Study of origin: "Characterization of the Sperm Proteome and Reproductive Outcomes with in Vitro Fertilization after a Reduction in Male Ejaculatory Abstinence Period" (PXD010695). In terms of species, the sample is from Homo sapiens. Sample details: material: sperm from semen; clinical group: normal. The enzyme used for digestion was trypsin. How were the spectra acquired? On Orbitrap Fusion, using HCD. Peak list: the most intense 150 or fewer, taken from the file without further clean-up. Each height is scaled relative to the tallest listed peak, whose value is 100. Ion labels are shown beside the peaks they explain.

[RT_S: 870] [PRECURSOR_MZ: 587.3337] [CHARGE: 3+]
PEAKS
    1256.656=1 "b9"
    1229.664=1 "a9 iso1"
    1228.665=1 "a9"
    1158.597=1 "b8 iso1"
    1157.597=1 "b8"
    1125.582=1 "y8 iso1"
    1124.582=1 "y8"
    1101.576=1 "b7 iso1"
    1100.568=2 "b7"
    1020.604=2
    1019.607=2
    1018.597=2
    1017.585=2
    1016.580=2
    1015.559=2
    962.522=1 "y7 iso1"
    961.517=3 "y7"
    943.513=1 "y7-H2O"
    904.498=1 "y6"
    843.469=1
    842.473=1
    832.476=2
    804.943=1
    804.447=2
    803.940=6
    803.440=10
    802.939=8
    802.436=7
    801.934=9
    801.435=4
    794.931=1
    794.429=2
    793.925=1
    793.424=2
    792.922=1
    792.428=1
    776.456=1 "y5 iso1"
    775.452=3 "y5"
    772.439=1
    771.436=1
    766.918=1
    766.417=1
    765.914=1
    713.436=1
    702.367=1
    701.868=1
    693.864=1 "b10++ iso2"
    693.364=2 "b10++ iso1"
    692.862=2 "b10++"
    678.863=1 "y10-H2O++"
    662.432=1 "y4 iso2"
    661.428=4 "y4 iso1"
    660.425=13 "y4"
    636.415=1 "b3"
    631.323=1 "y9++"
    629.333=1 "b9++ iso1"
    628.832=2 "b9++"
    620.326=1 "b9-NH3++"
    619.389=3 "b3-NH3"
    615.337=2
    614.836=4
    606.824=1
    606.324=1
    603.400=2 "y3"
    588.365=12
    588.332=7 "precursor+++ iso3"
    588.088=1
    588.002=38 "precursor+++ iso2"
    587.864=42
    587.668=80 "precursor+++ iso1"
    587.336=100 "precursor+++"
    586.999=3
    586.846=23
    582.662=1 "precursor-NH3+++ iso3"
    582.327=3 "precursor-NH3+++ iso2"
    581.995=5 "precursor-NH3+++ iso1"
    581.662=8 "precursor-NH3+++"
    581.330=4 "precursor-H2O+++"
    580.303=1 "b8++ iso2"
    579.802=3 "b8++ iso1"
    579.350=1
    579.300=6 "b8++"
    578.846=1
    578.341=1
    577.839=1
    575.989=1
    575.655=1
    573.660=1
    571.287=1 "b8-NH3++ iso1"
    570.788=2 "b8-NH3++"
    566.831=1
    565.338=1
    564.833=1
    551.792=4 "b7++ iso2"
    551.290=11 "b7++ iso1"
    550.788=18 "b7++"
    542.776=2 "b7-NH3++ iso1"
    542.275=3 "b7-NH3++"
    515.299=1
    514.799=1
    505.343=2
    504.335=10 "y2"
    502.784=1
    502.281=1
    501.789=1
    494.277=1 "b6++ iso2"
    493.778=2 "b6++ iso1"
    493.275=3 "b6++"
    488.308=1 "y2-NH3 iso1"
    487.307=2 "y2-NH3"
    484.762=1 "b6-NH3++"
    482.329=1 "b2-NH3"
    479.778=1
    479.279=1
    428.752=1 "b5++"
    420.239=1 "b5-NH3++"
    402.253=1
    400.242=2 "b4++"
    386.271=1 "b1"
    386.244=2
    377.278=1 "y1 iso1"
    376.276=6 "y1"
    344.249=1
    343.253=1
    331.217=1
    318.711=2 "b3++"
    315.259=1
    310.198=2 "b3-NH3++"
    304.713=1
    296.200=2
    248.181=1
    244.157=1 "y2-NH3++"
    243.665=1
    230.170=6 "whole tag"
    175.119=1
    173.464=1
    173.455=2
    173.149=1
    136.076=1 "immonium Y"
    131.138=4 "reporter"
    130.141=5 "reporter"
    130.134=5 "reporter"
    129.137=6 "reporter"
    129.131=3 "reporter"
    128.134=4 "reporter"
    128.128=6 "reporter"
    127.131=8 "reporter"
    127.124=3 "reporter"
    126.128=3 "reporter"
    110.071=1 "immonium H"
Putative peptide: (+229.16)-RLHYGEN(+0.98)GVQK(+229.16)
How sure: near certain, 99%
Runners-up: none found
Modified residues: a TMT 6/10/11-plex tag on the N-terminus, deamidation on N7 and a TMT 6/10/11-plex tag on K11 | Chemical formula: C72[13C]8H128N20[15N]2O22 | Error: +0.6 ppm | Explained intensity: 69% | Bond coverage: 10 of 10 | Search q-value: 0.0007 | Species: Homo sapiens | Order not fixed by the main ion series: none